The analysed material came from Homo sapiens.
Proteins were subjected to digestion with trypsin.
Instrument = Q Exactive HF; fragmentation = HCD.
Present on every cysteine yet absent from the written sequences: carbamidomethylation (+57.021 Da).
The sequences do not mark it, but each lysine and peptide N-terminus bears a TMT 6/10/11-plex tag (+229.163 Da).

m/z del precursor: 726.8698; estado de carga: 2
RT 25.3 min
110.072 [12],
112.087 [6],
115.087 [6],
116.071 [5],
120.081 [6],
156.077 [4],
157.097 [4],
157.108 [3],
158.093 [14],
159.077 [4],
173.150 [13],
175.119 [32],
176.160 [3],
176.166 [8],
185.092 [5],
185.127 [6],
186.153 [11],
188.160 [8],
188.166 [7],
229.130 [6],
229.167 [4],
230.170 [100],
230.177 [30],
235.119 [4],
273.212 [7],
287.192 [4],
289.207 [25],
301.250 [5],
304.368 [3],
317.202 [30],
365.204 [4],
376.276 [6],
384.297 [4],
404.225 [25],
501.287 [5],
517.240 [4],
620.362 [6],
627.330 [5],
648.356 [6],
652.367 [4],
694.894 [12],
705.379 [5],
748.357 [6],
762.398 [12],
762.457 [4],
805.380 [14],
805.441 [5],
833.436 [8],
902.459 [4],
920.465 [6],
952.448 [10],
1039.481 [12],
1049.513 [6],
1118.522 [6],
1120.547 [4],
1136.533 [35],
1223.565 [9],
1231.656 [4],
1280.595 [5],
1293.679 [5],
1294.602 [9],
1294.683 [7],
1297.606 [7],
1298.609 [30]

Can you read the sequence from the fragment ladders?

Precursor m/z 726.8698 at 2+ works out to 1451.725 Da neutral mass.

y ions: C-terminus first, starting mass water plus a proton (19.018):
y1 175.119: +156.101 = R
y? 404.225: +229.106 = a gap that fits Q + T (order open)
y? 748.357: +344.132 = unidentified residues
y? 805.380: +57.023 = G
y? 952.448: +147.068 = F
y? 1039.481: +87.033 = S
y? 1136.533: +97.052 = P
Interval from the last y ion to the full peptide (MH+): 316.20 = S with the terminal +229.16

b ladder from the N-terminus, baseline proton = 1.007:
b1 317.202: +316.195 = S with the terminal +229.16
b3 501.287: +184.085 = a gap that fits P + S (order open)
b4 648.356: +147.069 = F
b5 705.379: +57.023 = G
b6 762.398: +57.019 = G
b7 833.436: +71.038 = A
b8 920.465: +87.029 = S
b9 1049.513: +129.048 = E
b10 1120.547: +71.034 = A
Final b -> MH+ less water: 314.17 = unidentified residues

Joining the ladders at b 1120.547 and y 175.119: 158.07 = a gap that fits A + S, or G + T (order open)

Combined: SPSFGGASEA[158.07 Da]R. These steps give only the mass of each gap.

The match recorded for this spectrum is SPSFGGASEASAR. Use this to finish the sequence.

- SA: calculated 158.069, observed 158.07
Total: 1451.721 Da calculated, 1451.725 Da from the precursor.

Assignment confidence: firm, 99%
Fragment matches: y1 +R 175.119 | y4 +ASA 404.225 | y8 748.357 | y9 +G 805.380 | y10 +F 952.448 | y11 +S 1039.481 | y12 +P 1136.533 | b1 +S 317.202 | b3 +PS 501.287 | b4 +F 648.356 | b5 +G 705.379 | b6 +G 762.398 | b7 +A 833.436 | b8 +S 920.465 | b9 +E 1049.513 | b10 +A 1120.547 | y1-18 157.108 | y1-17 158.093 | y2-17 229.130 | y12-18 1118.522 | b8-18 902.459 | a1 289.207 | a4 620.362 | a7 805.441 | int PS-28 157.097 | int AS 159.077 | int PS 185.092 | int PSFGGA 517.240 | Imm-R-17 112.087 | Imm-F 120.081 | tag ion 230.170